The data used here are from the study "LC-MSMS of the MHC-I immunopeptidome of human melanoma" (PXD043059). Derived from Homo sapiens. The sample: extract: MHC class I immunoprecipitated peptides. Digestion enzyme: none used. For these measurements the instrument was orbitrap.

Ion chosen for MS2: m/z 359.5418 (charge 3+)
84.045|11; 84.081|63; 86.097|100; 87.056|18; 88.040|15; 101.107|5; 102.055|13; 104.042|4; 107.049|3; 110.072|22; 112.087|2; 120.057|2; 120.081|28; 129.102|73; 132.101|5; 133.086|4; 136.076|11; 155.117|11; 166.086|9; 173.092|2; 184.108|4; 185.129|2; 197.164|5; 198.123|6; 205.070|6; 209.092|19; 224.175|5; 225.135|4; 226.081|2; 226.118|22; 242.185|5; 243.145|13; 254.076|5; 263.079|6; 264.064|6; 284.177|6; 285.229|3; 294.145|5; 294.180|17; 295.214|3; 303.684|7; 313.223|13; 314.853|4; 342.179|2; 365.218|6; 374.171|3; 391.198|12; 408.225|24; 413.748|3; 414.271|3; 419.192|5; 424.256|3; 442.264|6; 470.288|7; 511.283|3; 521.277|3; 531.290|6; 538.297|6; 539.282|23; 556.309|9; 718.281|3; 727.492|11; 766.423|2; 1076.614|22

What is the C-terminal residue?
Residue: phenylalanine (F).

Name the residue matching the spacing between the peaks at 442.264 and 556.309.
Gap 114.045: asparagine (N), residue mass 114.043.

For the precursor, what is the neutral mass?
Neutral mass = 3 × (m/z − 1.00728) = 1075.604 Da.

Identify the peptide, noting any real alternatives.
KLAENINKF
Conf.: almost certain

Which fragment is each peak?
Imm-E-H2O = 84.05, Imm-K-NH3 = 84.08, Imm-L/I = 86.10, Imm-N = 87.06, a1 = 101.11, Imm-E = 102.06, Imm-F = 120.08, y1 = 166.09, b2-H2O = 224.18, b2 = 242.19, a3 = 285.23, y2 = 294.18, b3-H2O = 295.21, b3 = 313.22, int NIN = 342.18, y3-NH3 = 391.20, y3 = 408.23, a4 = 414.27, b4-H2O = 424.26, b4 = 442.26, b5-H2O = 538.30, b5-NH3 = 539.28, b5 = 556.31, prec = 1076.61

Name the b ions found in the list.
b2, b3, b4 and b5.

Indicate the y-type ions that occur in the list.
y1, y2 and y3.

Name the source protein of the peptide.
Protein NPAT (NPAT, Q14207), residues 262 to 270.

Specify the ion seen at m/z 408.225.
The m/z 408.225 peak is y3, meaning the last 3 residues (NKF), charge 1+.